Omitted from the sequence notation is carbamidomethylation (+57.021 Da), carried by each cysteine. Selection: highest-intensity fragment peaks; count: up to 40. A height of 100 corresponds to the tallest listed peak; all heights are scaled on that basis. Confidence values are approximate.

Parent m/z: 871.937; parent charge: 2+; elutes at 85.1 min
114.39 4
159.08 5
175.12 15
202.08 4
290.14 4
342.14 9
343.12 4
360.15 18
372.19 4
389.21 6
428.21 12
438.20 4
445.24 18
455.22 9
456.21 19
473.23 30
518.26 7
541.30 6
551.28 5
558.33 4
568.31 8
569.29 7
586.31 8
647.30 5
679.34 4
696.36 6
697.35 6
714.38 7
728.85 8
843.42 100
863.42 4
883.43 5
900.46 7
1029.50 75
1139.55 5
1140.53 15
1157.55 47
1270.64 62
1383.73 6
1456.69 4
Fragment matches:
159.08: b2
175.12: y1
202.08: int(SN)
290.14: y2
342.14: b4-H2O
343.12: b4-NH3
360.15: b4
372.19: y3-NH3
389.21: y3
445.24: a5
455.22: b5-H2O
456.21: b5-NH3
473.23: b5
518.26: y4
568.31: b6-H2O
569.29: b6-NH3
647.30: y5
696.36: b7-H2O
697.35: b7-NH3
714.38: b7
843.42: y7
863.42: prec-NH3^2
883.43: b8-NH3
900.46: b8
1029.50: y8
1139.55: y9-H2O
1140.53: y9-NH3
1157.55: y9
1270.64: y10
1383.73: y11
Leading candidate: TGSNILQWPVEEVDR
Estimated confidence: 99%
Theoretical neutral mass: 1741.8635 Da | Matched intensity: 90% | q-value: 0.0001 | Source protein: Uncharacterized protein (AXG93_4343s1510, A0A176VVR0) | Position in protein: 459-473 | Taxon: Marchantia polymorpha | Neutral mass: 1741.859 Da

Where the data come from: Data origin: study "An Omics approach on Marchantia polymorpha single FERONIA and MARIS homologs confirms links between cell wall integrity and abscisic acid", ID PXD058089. Sampled organism(s): Marchantia polymorpha. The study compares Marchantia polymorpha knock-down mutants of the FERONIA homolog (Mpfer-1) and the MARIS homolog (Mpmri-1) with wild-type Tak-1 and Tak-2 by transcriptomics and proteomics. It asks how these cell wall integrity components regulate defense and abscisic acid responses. Recorded for this sample: run type: fraction series; material: thallus with rhizoids; pooled conditions: Tak-1, Tak-2, Mpfer-1, Mpmri-1; extract: strong cation exchange fractionation; fraction: SCX fraction 6. The proteins had been digested by trypsin. Instrument: Q Exactive Plus; fragmentation: HCD.